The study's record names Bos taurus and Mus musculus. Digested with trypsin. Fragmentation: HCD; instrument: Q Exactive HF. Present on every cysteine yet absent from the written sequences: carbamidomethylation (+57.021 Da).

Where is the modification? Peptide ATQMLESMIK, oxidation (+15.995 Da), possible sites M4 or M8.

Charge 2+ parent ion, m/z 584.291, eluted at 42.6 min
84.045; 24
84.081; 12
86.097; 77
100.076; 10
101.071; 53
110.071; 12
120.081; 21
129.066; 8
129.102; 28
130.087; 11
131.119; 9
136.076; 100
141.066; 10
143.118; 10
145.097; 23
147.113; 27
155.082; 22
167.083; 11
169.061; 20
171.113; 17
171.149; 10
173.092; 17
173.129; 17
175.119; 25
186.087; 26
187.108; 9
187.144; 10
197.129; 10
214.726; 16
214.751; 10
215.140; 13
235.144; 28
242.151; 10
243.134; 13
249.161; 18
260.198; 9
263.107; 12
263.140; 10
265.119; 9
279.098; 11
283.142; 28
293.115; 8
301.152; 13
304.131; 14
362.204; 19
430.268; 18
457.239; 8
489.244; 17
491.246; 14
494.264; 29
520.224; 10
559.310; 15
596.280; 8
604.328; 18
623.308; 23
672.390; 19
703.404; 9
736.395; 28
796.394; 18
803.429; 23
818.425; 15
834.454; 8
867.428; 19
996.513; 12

M8 carries the modification: ATQMLESM[+15.9949]IK. y4 at 494.264, y5 at 623.308 and y6 at 736.395: consistent with M8, not with M4.

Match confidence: confident, 99%
Marked peaks: imm. E-H2O at 84.045; imm. K-NH3 at 84.081; imm. L/I at 86.097; imm. Q at 101.071; y1-H2O at 129.102; y1-NH3 at 130.087; a2 at 145.097; y1 at 147.113; b2-H2O at 155.082; b2 at 173.092; y2 at 260.198; b3-H2O at 283.142; b3 at 301.152; y4-CH4SO at 430.268; y8-H2O++ at 489.244; y4 at 494.264; y5-CH4SO at 559.310; y5 at 623.308; y6-CH4SO at 672.390; y6 at 736.395; y7-CH4SO at 803.429; y7 at 867.428